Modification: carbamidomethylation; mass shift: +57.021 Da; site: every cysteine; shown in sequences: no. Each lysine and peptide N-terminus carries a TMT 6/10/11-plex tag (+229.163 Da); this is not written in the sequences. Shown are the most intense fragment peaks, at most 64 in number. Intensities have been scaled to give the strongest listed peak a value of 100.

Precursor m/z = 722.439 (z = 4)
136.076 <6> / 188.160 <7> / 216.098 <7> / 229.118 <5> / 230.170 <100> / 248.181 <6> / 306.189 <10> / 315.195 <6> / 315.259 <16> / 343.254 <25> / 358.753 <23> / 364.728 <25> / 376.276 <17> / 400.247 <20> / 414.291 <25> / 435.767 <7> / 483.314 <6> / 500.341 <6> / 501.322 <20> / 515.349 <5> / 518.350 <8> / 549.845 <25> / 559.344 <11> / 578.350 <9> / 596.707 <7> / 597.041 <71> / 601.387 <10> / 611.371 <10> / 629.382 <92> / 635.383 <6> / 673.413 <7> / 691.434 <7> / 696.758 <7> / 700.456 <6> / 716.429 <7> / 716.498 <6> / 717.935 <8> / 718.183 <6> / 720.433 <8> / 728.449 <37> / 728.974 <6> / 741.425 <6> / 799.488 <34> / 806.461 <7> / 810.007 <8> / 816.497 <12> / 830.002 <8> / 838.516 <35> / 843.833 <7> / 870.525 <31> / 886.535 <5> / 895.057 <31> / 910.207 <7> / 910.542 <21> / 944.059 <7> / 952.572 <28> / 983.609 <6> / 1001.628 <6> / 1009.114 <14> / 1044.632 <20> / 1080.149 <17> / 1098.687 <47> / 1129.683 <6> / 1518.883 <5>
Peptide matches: {"IASQVAALDLGYKPGVEAIRK": "99%"}
Molecular formula: C123[13C]12H227N30[15N]3O35; Intensity explained: 82%; Source protein: NADH-ubiquinone oxidoreductase 75 kDa subunit, mitochondrial (NDUFS1, P28331); Neutral mass: 2885.727 Da; Order not shown by the fragments: Y12-K13, G15-E17, A18-R20
Ions assigned:
136.076 <6> [imm Y] / 188.160 <7> [unknown] / 216.098 <7> [SQ internal] / 229.118 <5> [LD internal] / 230.170 <100> [whole tag] / 248.181 <6> [unknown] / 306.189 <10> [unknown] / 315.195 <6> [unknown] / 315.259 <16> [a1] / 343.254 <25> [b1] / 358.753 <23> [y4²⁺] / 364.728 <25> [unknown] / 376.276 <17> [y1] / 400.247 <20> [unknown] / 414.291 <25> [b2] / 435.767 <7> [unknown] / 483.314 <6> [b3-H2O] / 500.341 <6> [unknown] / 501.322 <20> [b3] / 515.349 <5> [y2-NH3] / 518.350 <8> [unknown] / 549.845 <25> [y8²⁺] / 559.344 <11> [y11³⁺] / 578.350 <9> [GYK internal] / 596.707 <7> [unknown] / 597.041 <71> [y12³⁺] / 601.387 <10> [a4] / 611.371 <10> [b4-H2O] / 629.382 <92> [b4] / 635.383 <6> [y13³⁺] / 673.413 <7> [unknown] / 691.434 <7> [LGYK internal] / 696.758 <7> [y15³⁺] / 700.456 <6> [a5] / 716.429 <7> [unknown] / 716.498 <6> [y4] / 717.935 <8> [p-H2O⁴⁺] / 718.183 <6> [p-NH3⁴⁺] / 720.433 <8> [y16³⁺] / 728.449 <37> [b5] / 728.974 <6> [unknown] / 741.425 <6> [unknown] / 799.488 <34> [b6] / 806.461 <7> [unknown] / 810.007 <8> [y10²⁺] / 816.497 <12> [unknown] / 830.002 <8> [y11-NH3²⁺] / 838.516 <35> [y11²⁺] / 843.833 <7> [unknown] / 870.525 <31> [b7] / 886.535 <5> [unknown] / 895.057 <31> [y12²⁺] / 910.207 <7> [unknown] / 910.542 <21> [unknown] / 944.059 <7> [y13-NH3²⁺] / 952.572 <28> [y13²⁺] / 983.609 <6> [b8] / 1001.628 <6> [y7] / 1009.114 <14> [y14²⁺] / 1044.632 <20> [y15²⁺] / 1080.149 <17> [y16²⁺] / 1098.687 <47> [y8] / 1129.683 <6> [y17²⁺] / 1518.883 <5> [unknown]

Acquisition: Biological source: Homo sapiens. Experimental condition: material: lung tissue; clinical group: never-smoker lung adenocarcinoma without EGFR or ALK alteration; extract: tryptic peptides, high-pH reversed-phase fraction, global proteome; fraction: 21. Digested with trypsin. Tandem mass spectra were obtained on Q Exactive by means of HCD fragmentation.